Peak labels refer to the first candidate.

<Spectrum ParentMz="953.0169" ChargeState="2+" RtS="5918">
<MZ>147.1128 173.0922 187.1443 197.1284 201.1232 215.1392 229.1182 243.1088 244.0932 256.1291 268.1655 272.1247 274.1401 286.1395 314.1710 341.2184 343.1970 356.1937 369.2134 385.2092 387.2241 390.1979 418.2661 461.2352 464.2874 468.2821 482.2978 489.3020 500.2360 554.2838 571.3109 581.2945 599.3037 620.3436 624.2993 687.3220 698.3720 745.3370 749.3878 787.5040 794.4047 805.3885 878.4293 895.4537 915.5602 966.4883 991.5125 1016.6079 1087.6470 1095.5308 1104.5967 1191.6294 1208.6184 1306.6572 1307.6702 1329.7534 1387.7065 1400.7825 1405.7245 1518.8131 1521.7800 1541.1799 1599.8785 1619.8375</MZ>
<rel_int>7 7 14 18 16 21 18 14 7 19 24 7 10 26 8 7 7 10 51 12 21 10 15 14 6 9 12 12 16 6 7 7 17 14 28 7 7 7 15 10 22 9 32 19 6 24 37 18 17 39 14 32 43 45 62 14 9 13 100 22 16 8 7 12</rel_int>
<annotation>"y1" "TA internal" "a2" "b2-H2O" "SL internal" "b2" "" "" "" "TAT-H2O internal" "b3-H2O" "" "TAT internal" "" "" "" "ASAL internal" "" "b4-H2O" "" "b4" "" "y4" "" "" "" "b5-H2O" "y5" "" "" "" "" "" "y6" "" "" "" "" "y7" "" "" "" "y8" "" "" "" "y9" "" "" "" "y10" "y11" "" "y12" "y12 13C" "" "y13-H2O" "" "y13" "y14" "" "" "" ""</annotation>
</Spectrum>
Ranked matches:
1. ITATIVDSLIEEMASALK [0.99]
Modifications: none; Formula: C83H145N19O29S; Precursor mass error: +0.8 ppm; Measured neutral mass: 1904.019 Da; Order not fixed by the main ion series: I1-T2, A3-T4, S15-L17
Likely interfering peptide: NQILVQSGTAMLAQANQATQSVLSLLR (3+), giving b2 (243.1088), b3 (356.1937), y7 (787.5040), y8 (915.5602), y9 (1016.6079), y10 (1087.6470), y12 (1329.7534), y13 (1400.7825), y15 (1599.8785)

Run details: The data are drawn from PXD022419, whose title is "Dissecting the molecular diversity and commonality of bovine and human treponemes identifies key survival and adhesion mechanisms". The sample: organism: Treponema phagedenis; material: cell pellet. Enzyme used for proteolysis: trypsin. Source instrument: Q Exactive.